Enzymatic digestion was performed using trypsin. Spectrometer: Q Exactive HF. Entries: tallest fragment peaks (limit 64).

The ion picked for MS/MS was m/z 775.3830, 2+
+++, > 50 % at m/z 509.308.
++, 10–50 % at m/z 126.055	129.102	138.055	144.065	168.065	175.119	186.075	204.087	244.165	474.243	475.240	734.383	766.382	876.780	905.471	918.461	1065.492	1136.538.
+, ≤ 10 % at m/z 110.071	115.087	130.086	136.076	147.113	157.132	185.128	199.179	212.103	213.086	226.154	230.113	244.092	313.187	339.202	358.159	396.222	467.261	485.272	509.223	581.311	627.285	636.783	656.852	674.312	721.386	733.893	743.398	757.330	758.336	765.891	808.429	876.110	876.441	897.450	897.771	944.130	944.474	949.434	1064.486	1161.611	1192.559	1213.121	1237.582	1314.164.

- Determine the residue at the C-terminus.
  The residue is lysine (K).

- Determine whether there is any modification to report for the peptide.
  Yes, this peptide has carbamidomethylation on C6.

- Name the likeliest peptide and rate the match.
  LAQTAC[+57.0215]PSPDPPAPK (fairly confident)

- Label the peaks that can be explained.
  y1-H2O+ at 129.102 | y1-NH3+ at 130.086 | y1+ at 147.113 | a2+ at 157.132 | b2+ at 185.128 | int. QT-H2O at 212.103 | int. PD at 213.086 | y2-H2O+ at 226.154 | int. QT at 230.113 | y2+ at 244.165 | b3+ at 313.187 | b4-H2O+ at 396.222 | b5-H2O+ at 467.261 | b5+ at 485.272 | y5+ at 509.308 | b6-H2O+ at 627.285 | y7+ at 721.386 | prec-H2O++ at 766.382 | y9+ at 905.471 | y10+ at 1065.492 | y11+ at 1136.538 | y12+ at 1237.582

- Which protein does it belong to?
  Transcriptional repressor p66 coiled-coil MBD2-interaction domain-containing protein (A0A7M7HFS1), residues 473 to 487; the same sequence is also encoded elsewhere (other genes: 1).

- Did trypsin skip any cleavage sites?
  None.

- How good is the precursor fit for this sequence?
  Expected m/z 775.3876; deviation -5.9 ppm.